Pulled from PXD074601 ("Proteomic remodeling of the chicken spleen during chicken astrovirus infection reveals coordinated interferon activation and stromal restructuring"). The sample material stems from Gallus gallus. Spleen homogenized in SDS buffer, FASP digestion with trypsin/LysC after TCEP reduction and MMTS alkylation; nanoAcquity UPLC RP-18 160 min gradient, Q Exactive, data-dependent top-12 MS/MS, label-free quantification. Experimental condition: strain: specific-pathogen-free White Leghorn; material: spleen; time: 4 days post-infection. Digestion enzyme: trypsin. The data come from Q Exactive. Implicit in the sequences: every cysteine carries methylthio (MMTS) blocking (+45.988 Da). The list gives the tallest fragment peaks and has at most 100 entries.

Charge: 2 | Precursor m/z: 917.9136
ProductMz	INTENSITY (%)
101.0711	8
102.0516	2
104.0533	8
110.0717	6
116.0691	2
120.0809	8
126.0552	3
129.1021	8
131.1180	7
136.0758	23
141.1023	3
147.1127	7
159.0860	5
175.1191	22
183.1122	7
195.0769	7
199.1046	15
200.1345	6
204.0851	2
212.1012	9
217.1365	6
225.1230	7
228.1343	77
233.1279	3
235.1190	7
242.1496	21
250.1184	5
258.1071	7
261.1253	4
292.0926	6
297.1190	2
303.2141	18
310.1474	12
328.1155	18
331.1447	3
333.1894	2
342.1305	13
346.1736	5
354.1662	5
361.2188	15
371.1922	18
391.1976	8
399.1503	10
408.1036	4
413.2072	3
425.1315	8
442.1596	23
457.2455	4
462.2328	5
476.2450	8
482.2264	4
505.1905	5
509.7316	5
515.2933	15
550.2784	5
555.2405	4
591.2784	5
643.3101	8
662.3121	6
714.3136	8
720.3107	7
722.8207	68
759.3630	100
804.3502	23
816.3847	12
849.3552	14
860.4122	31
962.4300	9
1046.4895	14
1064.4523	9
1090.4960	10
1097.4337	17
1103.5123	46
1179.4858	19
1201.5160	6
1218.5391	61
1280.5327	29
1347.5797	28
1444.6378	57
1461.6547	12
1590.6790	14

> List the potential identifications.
{"LNYPEN[Deamidated]GWTPGEDSVR": "99%"}

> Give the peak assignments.
759.3630 -> y7 | 228.1343 -> b2 | 722.8207 -> y13(2+) | 1218.5391 -> y11 | 1444.6378 -> y13 | 1103.5123 -> y10 | 860.4122 -> y8 | 1347.5797 -> y12 | 804.3502 -> y14(2+) | 136.0758 -> imm. Y | 175.1191 -> y1 | 361.2188 -> y3 | 1590.6790 -> y14-17 | 1046.4895 -> y9 | 342.1305 -> int(PEN[Deamidated]) | 399.1503 -> int(PEN[Deamidated]G) | 714.3136 -> b6-18 | 391.1976 -> b3 | 476.2450 -> y4 | 662.3121 -> y6 | 1201.5160 -> y11-17 | 505.1905 -> int(YPEN[Deamidated]) | 261.1253 -> int(YP) | 233.1279 -> int(YP-28)

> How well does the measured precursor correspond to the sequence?
Using the theoretical m/z of 917.9158, one obtains an error of -2.3 ppm.

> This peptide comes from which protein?
Neuropilin-1 (NRP1, P79795), residues 306 to 321.